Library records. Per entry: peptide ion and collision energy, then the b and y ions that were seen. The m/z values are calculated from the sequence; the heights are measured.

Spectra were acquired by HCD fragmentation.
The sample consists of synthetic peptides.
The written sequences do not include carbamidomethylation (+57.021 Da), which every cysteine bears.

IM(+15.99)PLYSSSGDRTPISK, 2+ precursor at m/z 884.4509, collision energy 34
147.11 (1500) [y1]
234.14 (2600) [y2]
261.13 (4899) [b2]
358.18 (500) [b3]
444.28 (1300) [y4]
471.26 (700) [b4]
649.32 (1500) [y12(2+)]
701.43 (1500) [y6]
705.86 (800) [y13(2+)]
754.39 (7001) [y14(2+)]
873.48 (700) [y8]
960.51 (1200) [y9]
1047.54 (2700) [y10]
1134.57 (6601) [y11]
1297.64 (6601) [y12]
1410.72 (1200) [y13]
1507.78 (9999) [y14]

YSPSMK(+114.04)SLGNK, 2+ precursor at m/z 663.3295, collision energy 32
147.11 (300) [y1]
251.10 (900) [b2]
261.16 (300) [y2]
318.18 (700) [y3]
431.26 (300) [y4]
446.24 (200) [y7(2+)]
489.76 (300) [y8(2+)]
518.29 (1100) [y5]
538.28 (9999) [y9(2+)]
581.80 (1000) [y10(2+)]
760.43 (800) [y6]
808.37 (100) [b6]
891.47 (1000) [y7]
978.50 (1899) [y8]
1075.56 (2800) [y9]
1162.59 (300) [y10]

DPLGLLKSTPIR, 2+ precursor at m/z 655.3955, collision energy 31
175.12 (500) [y1]
213.09 (1125) [b2]
326.17 (625) [b3]
383.19 (1999) [b4]
385.26 (500) [y3]
407.76 (375) [y7(2+)]
464.30 (250) [y8(2+)]
486.30 (625) [y4]
492.81 (1750) [y9(2+)]
496.28 (1500) [b5]
549.36 (1250) [y10(2+)]
573.34 (2250) [y5]
597.88 (9999) [y11(2+)]
609.36 (750) [b6]
701.43 (2749) [y6]
814.51 (2749) [y7]
927.60 (1000) [y8]
984.62 (3625) [y9]
1097.70 (750) [y10]

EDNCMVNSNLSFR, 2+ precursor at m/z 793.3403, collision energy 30
175.12 (1000) [y1]
245.08 (300) [b2]
322.19 (700) [y2]
359.12 (900) [b3]
409.22 (2600) [y3]
519.15 (1000) [b4]
522.30 (700) [y4]
636.35 (1400) [y5]
650.19 (500) [b5]
723.38 (2900) [y6]
837.42 (9999) [y7]
936.49 (7597) [y8]
1067.53 (4899) [y9]
1227.56 (1200) [y10]

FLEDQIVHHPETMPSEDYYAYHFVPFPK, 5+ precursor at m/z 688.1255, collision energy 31
147.11 (900) [y1]
244.17 (9999) [y2]
261.16 (3401) [b2]
390.20 (600) [b3]
391.23 (700) [y3]
436.24 (1400) [y7(2+)]
482.91 (300) [b12(3+)]
488.29 (5698) [y4]
505.23 (500) [b4]
517.78 (700) [y8(2+)]
553.30 (1300) [y9(2+)]
587.36 (1300) [y5]
620.63 (1100) [y15(3+)]
633.29 (400) [b5]
634.83 (2700) [y10(2+)]
673.33 (1100) [b11(2+)]
716.36 (2300) [y11(2+)]
723.85 (2800) [b12(2+)]
734.42 (1999) [y6]
746.37 (400) [b6]
773.87 (1800) [y12(2+)]
789.37 (1999) [b13(2+)]
838.39 (1100) [y13(2+)]
871.48 (1899) [y7]
881.42 (300) [b15(2+)]
881.91 (1100) [y14(2+)]
930.44 (900) [y15(2+)]
982.50 (300) [b8]
1003.45 (400) [b17(2+)]
1034.55 (1300) [y8]
1105.58 (1300) [y9]
1119.56 (700) [b9]
1268.65 (500) [y10]
1431.71 (200) [y11]

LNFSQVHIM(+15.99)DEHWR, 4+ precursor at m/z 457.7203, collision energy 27
175.12 (500) [y1]
228.13 (2600) [b2]
249.63 (500) [y3(2+)]
314.15 (1300) [y4(2+)]
361.20 (1200) [y2]
375.20 (200) [b3]
380.51 (200) [y8(3+)]
413.53 (300) [y9(3+)]
445.18 (400) [y6(2+)]
456.22 (500) [y10(3+)]
485.23 (2500) [y11(3+)]
498.26 (800) [y3]
501.73 (1000) [y7(2+)]
534.25 (4299) [y12(3+)]
570.26 (4299) [y8(2+)]
572.26 (200) [y13(3+)]
619.79 (3200) [y9(2+)]
627.30 (600) [y4]
683.82 (2600) [y10(2+)]
727.34 (9999) [y11(2+)]
742.33 (500) [y5]
800.87 (700) [y12(2+)]
827.38 (300) [b13(2+)]
889.36 (600) [y6]
1002.45 (500) [y7]
1139.51 (300) [y8]

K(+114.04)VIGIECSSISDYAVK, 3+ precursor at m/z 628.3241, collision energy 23
147.11 (1000) [y1]
246.18 (600) [y2]
313.21 (200) [b5(2+)]
317.22 (400) [y3]
342.21 (800) [b2]
377.73 (1100) [b6(2+)]
398.22 (600) [y7(2+)]
441.73 (400) [y8(2+)]
455.30 (1200) [b3]
457.74 (1100) [b7(2+)]
480.28 (600) [y4]
485.25 (400) [y9(2+)]
501.26 (400) [b8(2+)]
512.32 (900) [b4]
544.77 (600) [b9(2+)]
565.26 (1600) [y10(2+)]
595.31 (1300) [y5]
601.32 (300) [b10(2+)]
625.40 (3501) [b5]
629.78 (600) [y11(2+)]
644.83 (300) [b11(2+)]
682.34 (9999) [y6]
702.35 (100) [b12(2+)]
714.84 (200) [y13(2+)]
754.45 (3601) [b6]
771.38 (400) [y14(2+)]
783.88 (100) [b13(2+)]
795.42 (3899) [y7]
820.91 (200) [y15(2+)]
882.46 (3701) [y8]
914.48 (900) [b7]
969.49 (2800) [y9]
1001.51 (500) [b8]
1088.54 (900) [b9]
1129.52 (800) [y10]

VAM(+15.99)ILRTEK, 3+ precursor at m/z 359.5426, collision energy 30
147.11 (6132) [y1]
171.11 (1733) [b2]
276.16 (533) [y2]
318.15 (267) [b3]
323.70 (666) [y5(2+)]
377.20 (800) [y3]
380.24 (2534) [y6(2+)]
453.76 (4267) [y7(2+)]
489.28 (7065) [y8(2+)]
533.30 (2666) [y4]
646.39 (8398) [y5]
759.47 (9999) [y6]
906.51 (267) [y7]